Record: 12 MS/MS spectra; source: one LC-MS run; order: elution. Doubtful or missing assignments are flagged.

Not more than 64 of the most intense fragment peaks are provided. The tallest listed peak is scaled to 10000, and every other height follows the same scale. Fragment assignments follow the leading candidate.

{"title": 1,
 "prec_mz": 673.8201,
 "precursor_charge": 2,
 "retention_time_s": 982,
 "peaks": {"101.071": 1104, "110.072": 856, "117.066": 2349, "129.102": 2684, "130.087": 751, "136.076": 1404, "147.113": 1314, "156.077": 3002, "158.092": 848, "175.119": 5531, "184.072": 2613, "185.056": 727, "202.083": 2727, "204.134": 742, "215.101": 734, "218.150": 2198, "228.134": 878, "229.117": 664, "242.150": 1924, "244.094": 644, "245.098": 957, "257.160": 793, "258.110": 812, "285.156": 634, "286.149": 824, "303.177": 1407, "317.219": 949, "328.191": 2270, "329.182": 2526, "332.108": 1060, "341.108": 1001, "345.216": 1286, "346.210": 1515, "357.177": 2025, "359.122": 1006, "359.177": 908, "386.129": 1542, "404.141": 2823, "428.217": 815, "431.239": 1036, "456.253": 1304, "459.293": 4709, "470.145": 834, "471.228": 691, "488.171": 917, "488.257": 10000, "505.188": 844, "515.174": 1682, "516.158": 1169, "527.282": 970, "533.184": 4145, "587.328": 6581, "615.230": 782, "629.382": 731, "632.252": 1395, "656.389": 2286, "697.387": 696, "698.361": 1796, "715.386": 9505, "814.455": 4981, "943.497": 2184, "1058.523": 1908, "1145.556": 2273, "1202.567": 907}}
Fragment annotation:
m/z 175.119: y1+
m/z 303.177: y2+
m/z 431.239: y3+
m/z 488.257: y4+
m/z 587.328: y5+
m/z 715.386: y6+
m/z 814.455: y7+
m/z 943.497: y8+
m/z 1058.523: y9+
m/z 1145.556: y10+
m/z 1202.567: y11+
m/z 202.083: b2+
m/z 404.141: b4+
m/z 533.184: b5+
m/z 632.252: b6+
m/z 158.092: y1-NH3+
m/z 286.149: y2-NH3+
m/z 471.228: y4-NH3+
m/z 698.361: y6-NH3+
m/z 184.072: b2-H2O+
m/z 386.129: b4-H2O+
m/z 515.174: b5-H2O+
m/z 117.066: a1+
m/z 505.188: a5+
m/z 228.134: VQ internal
m/z 229.117: EV internal
m/z 285.156: QVG internal
m/z 332.108: SDE internal
m/z 357.177: EVQ internal
m/z 101.071: immonium Q
Plausible peptides:
1. (+57.02)-SGSDEVQVGQQR (highly likely)
Modifications: carbamidomethylation on the N-terminus
Chemical formula: C52H87N19O23
Precursor mass error: +2.5 ppm
Matched intensity: 62%
Bond coverage: 11 of 11

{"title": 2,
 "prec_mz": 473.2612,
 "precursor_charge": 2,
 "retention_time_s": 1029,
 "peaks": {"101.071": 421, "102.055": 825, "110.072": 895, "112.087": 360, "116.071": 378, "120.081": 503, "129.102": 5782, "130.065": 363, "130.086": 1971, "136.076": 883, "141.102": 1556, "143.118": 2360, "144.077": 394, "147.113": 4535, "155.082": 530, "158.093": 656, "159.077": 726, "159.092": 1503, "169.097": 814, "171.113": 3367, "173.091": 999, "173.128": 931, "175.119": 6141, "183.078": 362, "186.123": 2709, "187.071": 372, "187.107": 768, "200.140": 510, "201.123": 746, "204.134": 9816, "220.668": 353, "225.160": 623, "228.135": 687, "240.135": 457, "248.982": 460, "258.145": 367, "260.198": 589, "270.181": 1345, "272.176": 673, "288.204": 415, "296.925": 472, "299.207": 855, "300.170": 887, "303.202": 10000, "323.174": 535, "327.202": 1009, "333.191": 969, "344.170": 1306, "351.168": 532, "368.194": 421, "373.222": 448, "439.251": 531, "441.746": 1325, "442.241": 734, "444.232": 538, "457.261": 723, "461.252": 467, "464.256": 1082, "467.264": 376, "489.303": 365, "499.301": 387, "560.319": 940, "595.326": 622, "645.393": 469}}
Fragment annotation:
m/z 147.113: y1+
m/z 333.191: y2+
m/z 461.252: y3+
m/z 560.319: y4+
m/z 373.222: y5++
m/z 129.102: y1-H2O+
m/z 130.086: y1-NH3+
m/z 183.078: b2-H2O+
m/z 368.194: b3-H2O+
m/z 467.264: b4-H2O+
m/z 595.326: b5-H2O+
m/z 102.055: a1+
m/z 173.091: a2+
m/z 464.256: prec-H2O++
m/z 101.071: immonium Q
m/z 159.092: immonium W
Plausible peptides:
1. EAK(+57.02)VQWK (more likely than not)

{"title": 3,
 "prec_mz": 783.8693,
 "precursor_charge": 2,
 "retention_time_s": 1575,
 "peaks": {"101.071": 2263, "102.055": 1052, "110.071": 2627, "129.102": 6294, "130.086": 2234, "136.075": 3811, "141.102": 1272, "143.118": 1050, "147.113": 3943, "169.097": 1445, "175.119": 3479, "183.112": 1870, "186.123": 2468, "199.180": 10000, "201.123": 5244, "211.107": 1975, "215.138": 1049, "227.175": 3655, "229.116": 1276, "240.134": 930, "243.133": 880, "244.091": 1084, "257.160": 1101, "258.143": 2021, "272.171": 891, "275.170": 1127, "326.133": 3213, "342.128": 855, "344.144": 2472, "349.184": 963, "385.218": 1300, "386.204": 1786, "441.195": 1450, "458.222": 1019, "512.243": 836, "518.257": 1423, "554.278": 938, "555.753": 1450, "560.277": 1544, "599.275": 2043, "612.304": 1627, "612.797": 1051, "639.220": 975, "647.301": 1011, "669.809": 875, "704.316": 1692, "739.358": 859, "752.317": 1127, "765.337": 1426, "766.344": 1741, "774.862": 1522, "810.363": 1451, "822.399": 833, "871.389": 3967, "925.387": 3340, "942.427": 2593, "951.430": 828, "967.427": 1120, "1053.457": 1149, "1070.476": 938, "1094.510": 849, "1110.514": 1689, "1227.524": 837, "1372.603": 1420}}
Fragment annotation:
m/z 147.113: y1+
m/z 275.170: y2+
m/z 518.257: y4+
m/z 647.301: y5+
m/z 810.363: y6+
m/z 925.387: y7+
m/z 1110.514: y8+
m/z 555.753: y8++
m/z 612.304: y9++
m/z 669.809: y10++
m/z 229.116: b2+
m/z 344.144: b3+
m/z 129.102: y1-H2O+
m/z 130.086: y1-NH3+
m/z 257.160: y2-H2O+
m/z 258.143: y2-NH3+
m/z 385.218: y3-H2O+
m/z 386.204: y3-NH3+
m/z 211.107: b2-H2O+
m/z 326.133: b3-H2O+
m/z 739.358: b6-H2O+
m/z 102.055: a1+
m/z 201.123: a2+
m/z 774.862: prec-H2O++
m/z 101.071: immonium Q
m/z 136.075: immonium Y
Plausible peptides:
1. EVDLK(+57.02)DYEDQQK (more likely than not)

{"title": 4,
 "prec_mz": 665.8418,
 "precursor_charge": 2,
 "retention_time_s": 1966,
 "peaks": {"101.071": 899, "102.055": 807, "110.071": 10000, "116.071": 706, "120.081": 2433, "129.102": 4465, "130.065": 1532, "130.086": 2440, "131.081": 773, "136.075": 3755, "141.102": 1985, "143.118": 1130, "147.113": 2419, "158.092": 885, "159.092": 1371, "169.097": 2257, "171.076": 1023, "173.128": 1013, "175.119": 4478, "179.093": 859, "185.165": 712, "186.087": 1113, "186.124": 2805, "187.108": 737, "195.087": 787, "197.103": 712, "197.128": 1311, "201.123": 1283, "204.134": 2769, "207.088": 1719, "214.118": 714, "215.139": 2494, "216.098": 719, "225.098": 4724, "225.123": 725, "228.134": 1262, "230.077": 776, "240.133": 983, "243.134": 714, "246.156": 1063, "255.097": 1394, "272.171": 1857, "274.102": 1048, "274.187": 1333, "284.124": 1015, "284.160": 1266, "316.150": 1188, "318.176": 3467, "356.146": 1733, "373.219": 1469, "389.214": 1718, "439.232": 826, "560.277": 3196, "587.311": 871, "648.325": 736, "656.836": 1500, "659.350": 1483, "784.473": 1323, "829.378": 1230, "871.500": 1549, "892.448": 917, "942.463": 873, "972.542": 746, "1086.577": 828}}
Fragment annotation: none
Plausible peptides: none found

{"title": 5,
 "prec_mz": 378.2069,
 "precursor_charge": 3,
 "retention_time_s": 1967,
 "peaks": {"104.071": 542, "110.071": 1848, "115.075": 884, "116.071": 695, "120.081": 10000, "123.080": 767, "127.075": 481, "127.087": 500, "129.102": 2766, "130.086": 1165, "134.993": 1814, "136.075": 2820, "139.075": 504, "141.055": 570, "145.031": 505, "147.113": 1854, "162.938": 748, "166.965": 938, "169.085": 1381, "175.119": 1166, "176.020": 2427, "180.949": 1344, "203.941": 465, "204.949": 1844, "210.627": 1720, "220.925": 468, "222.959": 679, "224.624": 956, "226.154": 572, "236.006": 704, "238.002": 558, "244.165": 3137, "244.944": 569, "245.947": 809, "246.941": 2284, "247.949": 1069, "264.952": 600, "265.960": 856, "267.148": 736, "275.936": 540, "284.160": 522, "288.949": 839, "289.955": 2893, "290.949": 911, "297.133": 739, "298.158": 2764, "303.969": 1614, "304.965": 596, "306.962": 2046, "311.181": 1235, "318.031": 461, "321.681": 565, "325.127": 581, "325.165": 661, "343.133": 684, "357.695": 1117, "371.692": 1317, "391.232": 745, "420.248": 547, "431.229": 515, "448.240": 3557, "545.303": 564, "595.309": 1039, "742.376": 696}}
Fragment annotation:
m/z 147.113: y1+
m/z 244.165: y2+
m/z 391.232: y3+
m/z 311.181: b2+
m/z 448.240: b3+
m/z 224.624: b3++
m/z 595.309: b4+
m/z 298.158: b4++
m/z 742.376: b5+
m/z 371.692: b5++
m/z 129.102: y1-H2O+
m/z 130.086: y1-NH3+
m/z 226.154: y2-H2O+
m/z 420.248: a3+
m/z 110.071: immonium H
m/z 120.081: immonium F
Plausible peptides:
1. (+57.02)-RPHFFFPK (about even)
2. RPH(+57.02)FFFPK (less likely)
These differ only in where the modification sits.

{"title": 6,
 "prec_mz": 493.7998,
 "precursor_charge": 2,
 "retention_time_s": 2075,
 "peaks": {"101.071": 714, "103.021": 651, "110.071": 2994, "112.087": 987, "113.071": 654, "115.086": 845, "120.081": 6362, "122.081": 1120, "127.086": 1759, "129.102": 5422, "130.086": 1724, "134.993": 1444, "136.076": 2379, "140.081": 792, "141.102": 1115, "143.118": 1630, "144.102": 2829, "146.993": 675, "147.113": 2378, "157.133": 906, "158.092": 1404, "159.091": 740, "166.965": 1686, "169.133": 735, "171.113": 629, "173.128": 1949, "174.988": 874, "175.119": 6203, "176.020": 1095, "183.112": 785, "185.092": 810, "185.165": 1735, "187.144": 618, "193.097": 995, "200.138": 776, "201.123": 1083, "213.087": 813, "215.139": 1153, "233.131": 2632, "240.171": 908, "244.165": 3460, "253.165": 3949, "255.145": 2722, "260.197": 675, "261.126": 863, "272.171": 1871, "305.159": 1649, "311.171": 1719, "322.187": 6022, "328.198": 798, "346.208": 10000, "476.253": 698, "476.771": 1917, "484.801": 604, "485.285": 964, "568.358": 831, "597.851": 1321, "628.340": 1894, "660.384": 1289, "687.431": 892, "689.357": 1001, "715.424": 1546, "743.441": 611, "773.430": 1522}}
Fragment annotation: none
Plausible peptides: no peptide assigned

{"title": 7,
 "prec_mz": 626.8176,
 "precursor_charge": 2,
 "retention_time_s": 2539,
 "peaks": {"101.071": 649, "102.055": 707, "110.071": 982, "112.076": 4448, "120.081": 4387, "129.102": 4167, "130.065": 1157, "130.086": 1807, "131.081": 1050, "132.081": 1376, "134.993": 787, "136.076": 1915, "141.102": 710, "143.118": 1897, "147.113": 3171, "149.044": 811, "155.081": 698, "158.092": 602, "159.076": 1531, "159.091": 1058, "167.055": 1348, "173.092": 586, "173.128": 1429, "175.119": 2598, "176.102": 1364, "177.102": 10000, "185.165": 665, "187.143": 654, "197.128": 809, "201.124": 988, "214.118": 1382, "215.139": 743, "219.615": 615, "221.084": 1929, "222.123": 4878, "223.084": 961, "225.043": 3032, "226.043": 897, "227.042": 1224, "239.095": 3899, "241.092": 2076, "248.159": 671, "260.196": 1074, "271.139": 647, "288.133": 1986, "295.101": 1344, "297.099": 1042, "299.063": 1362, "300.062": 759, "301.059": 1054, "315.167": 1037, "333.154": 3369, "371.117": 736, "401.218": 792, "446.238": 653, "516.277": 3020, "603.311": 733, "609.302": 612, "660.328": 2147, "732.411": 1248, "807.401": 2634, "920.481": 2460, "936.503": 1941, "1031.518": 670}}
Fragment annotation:
m/z 147.113: y1+
m/z 516.277: y5+
m/z 603.311: y6+
m/z 660.328: y7+
m/z 807.401: y8+
m/z 920.481: y9+
m/z 333.154: b2+
m/z 446.238: b3+
m/z 129.102: y1-H2O+
m/z 130.086: y1-NH3+
m/z 315.167: y3-NH3+
m/z 401.218: y4-H2O+
m/z 1031.518: y10-NH3+
m/z 177.102: a1+
m/z 101.071: immonium Q
m/z 120.081: immonium F
Plausible peptides:
1. (+57.02)-FQLFGSPSGQK (more likely than not)

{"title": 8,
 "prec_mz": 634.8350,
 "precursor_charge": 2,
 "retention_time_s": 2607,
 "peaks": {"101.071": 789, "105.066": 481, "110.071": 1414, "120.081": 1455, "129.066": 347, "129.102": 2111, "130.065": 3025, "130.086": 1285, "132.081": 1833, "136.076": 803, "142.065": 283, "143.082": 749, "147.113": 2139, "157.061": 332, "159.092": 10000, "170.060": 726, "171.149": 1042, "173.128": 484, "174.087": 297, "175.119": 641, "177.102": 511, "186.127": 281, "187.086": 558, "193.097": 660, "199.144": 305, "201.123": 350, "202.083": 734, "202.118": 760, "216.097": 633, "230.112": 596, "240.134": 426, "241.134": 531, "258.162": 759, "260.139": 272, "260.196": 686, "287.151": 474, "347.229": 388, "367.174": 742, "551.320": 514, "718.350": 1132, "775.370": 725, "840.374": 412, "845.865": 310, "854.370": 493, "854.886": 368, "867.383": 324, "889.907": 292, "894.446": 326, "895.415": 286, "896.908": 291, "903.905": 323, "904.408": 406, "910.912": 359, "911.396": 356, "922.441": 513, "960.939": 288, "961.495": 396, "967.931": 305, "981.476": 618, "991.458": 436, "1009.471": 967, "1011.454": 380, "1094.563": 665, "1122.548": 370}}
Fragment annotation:
m/z 147.113: y1+
m/z 260.196: y2+
m/z 347.229: y3+
m/z 551.320: y5+
m/z 718.350: b5+
m/z 775.370: b6+
m/z 922.441: b7+
m/z 1009.471: b8+
m/z 1122.548: b9+
m/z 129.102: y1-H2O+
m/z 130.086: y1-NH3+
m/z 287.151: b2-NH3+
m/z 991.458: b8-H2O+
m/z 894.446: a7+
m/z 981.476: a8+
m/z 1094.563: a9+
m/z 120.081: immonium F
Plausible peptides:
1. FRIE(+57.02)DGFSLK (less likely)
2. FRIED(+57.02)GFSLK (less likely)
3. (+57.02)-FRIEDGFSLK (less likely)
These differ only in where the modification sits.

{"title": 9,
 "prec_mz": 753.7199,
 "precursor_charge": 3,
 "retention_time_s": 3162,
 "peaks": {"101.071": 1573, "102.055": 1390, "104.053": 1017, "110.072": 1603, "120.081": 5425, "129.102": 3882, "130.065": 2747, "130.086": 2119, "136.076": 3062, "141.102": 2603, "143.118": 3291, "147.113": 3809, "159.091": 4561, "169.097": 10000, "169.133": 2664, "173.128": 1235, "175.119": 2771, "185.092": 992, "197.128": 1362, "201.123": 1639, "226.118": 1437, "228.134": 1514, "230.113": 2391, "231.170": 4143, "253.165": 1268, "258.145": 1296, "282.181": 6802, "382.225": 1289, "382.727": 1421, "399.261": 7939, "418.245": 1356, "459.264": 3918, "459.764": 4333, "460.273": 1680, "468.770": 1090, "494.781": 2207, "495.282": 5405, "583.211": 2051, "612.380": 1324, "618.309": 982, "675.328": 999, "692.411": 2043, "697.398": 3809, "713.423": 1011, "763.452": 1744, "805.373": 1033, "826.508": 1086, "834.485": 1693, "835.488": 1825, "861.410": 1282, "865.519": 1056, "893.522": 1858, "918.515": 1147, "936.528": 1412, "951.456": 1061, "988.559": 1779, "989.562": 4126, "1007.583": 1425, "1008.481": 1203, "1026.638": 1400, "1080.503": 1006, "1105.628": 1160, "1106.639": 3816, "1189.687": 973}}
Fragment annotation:
m/z 147.113: y1+
m/z 675.328: y5+
m/z 861.410: y6+
m/z 1008.481: y7+
m/z 697.398: b6+
m/z 893.522: b8+
m/z 129.102: y1-H2O+
m/z 130.086: y1-NH3+
m/z 258.145: y2-H2O+
m/z 253.165: b2-NH3+
m/z 101.071: immonium Q
m/z 102.055: immonium E
m/z 120.081: immonium F
m/z 159.091: immonium W
Plausible peptides:
1. LREQLGPVTQEFWD(+57.02)NLEK (less likely)

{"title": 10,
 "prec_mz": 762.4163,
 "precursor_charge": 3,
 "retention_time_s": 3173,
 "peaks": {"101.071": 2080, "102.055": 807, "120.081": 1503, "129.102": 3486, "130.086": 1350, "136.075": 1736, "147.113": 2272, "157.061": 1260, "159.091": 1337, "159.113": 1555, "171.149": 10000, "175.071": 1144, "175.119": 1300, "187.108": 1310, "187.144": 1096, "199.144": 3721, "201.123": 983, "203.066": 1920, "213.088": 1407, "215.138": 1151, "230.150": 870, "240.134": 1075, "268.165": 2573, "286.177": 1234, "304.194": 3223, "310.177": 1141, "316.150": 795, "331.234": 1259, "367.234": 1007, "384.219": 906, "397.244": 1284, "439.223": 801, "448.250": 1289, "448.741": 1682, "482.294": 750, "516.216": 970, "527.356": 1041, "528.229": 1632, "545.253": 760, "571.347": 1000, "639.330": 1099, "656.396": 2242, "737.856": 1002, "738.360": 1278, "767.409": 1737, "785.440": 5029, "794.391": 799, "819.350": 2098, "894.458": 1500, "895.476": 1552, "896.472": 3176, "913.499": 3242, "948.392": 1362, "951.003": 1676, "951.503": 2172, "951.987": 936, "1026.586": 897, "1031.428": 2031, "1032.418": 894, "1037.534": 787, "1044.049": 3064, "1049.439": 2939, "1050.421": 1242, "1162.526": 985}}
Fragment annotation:
m/z 147.113: y1+
m/z 310.177: y2+
m/z 439.223: y3+
m/z 1037.534: y8+
m/z 737.856: y11++
m/z 794.391: y12++
m/z 894.458: y14++
m/z 951.003: y15++
m/z 1044.049: y17++
m/z 199.144: b2+
m/z 286.177: b3+
m/z 129.102: y1-H2O+
m/z 130.086: y1-NH3+
m/z 268.165: b3-H2O+
m/z 367.234: b4-H2O+
m/z 171.149: a2+
m/z 101.071: immonium Q
m/z 102.055: immonium E
m/z 136.075: immonium Y
m/z 159.091: immonium W
m/z 738.360: y11++ 13C
m/z 951.503: y15++ 13C
Plausible peptides:
1. VVSVLTVLH(+57.02)QDWLNGKEYK (about even)
2. VVSVLTVLHQD(+57.02)WLNGKEYK (less likely)
These differ only in where the modification sits.

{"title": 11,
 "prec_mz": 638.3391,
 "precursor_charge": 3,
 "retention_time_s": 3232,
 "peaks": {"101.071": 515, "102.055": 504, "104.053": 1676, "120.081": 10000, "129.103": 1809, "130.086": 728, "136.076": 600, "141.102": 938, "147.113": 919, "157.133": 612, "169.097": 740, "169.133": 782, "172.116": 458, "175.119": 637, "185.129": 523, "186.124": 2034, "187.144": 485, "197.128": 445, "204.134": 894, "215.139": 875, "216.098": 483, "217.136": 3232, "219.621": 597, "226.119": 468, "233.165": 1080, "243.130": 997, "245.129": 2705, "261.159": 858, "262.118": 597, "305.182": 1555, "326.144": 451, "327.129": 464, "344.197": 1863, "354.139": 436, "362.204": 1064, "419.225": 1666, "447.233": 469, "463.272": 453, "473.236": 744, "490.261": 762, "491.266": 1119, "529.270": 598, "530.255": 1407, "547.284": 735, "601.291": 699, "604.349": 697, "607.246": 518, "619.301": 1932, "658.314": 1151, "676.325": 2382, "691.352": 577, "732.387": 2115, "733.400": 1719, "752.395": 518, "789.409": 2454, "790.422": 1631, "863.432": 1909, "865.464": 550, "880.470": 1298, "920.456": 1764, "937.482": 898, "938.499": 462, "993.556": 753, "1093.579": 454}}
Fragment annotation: none
Plausible peptides: not identified

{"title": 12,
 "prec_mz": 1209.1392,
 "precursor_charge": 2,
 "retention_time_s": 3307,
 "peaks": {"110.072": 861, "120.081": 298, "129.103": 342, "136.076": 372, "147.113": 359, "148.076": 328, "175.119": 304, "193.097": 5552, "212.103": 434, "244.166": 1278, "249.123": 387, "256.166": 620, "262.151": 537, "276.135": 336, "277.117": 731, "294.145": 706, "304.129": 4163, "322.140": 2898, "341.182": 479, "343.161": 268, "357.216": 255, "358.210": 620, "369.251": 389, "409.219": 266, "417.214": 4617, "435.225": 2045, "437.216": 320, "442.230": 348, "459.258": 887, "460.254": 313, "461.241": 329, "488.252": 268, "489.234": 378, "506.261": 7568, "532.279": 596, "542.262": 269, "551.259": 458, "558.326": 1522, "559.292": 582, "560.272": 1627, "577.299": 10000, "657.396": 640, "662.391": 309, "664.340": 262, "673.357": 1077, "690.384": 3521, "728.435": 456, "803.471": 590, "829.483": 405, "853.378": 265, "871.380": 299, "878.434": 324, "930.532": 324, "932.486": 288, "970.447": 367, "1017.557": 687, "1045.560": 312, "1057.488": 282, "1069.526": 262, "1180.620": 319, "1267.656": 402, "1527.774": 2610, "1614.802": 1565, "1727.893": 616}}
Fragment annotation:
m/z 147.113: y1+
m/z 244.166: y2+
m/z 358.210: y3+
m/z 459.258: y4+
m/z 558.326: y5+
m/z 657.396: y6+
m/z 728.435: y7+
m/z 829.483: y8+
m/z 930.532: y9+
m/z 1017.557: y10+
m/z 1180.620: y11+
m/z 1267.656: y12+
m/z 1527.774: y14+
m/z 1614.802: y15+
m/z 1727.893: y16+
m/z 322.140: b2+
m/z 435.225: b3+
m/z 506.261: b4+
m/z 577.299: b5+
m/z 690.384: b6+
m/z 803.471: b7+
m/z 129.103: y1-H2O+
m/z 341.182: y3-NH3+
m/z 442.230: y4-NH3+
m/z 304.129: b2-H2O+
m/z 417.214: b3-H2O+
m/z 488.252: b4-H2O+
m/z 559.292: b5-H2O+
m/z 193.097: a1+
m/z 294.145: a2+
m/z 662.391: a6+
m/z 212.103: NP internal
m/z 256.166: IAA internal
m/z 357.216: TIAA internal
m/z 369.251: IAAL internal
m/z 461.241: LSPY internal
m/z 136.076: immonium Y
Plausible peptides:
1. (+57.02)-YTIAALLSPYSYSTTAVVTNPK (more likely than not)

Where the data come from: Digestion was done with trypsin. Note that the instrument was Q Exactive HF-X.